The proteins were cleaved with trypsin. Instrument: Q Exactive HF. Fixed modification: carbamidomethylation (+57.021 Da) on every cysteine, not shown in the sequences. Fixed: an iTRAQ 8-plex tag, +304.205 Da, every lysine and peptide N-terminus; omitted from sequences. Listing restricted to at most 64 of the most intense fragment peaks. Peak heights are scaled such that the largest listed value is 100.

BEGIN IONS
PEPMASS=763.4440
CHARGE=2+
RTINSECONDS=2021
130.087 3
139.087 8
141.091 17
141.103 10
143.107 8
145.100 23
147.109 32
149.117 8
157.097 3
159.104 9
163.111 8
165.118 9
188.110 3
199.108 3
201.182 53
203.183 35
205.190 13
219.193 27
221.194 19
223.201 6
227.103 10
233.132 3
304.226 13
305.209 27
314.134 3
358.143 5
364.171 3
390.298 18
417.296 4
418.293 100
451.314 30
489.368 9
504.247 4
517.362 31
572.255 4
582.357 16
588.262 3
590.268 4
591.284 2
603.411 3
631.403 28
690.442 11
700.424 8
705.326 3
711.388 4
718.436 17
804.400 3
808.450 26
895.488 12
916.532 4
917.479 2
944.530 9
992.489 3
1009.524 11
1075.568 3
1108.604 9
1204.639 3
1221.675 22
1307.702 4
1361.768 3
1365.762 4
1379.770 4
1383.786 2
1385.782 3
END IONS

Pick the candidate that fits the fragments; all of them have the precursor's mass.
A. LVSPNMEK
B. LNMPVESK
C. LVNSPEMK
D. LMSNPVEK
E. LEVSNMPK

Choice C, LVNSPEMK.

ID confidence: firm
Peak identities:
m/z 199.108: int(PE-28)
m/z 227.103: int(PE)
m/z 305.209: whole tag
m/z 314.134: int(SPE)
m/z 358.143: int(PEM)
m/z 390.298: a1
m/z 418.293: b1
m/z 451.314: y1
m/z 489.368: a2
m/z 517.362: b2
m/z 582.357: y2
m/z 603.411: a3
m/z 631.403: b3
m/z 690.442: a4
m/z 700.424: b4-18
m/z 711.388: y3
m/z 718.436: b4
m/z 808.450: y4
m/z 895.488: y5
m/z 916.532: a6
m/z 944.530: b6
m/z 992.489: y6-17
m/z 1009.524: y6
m/z 1075.568: b7
m/z 1108.604: y7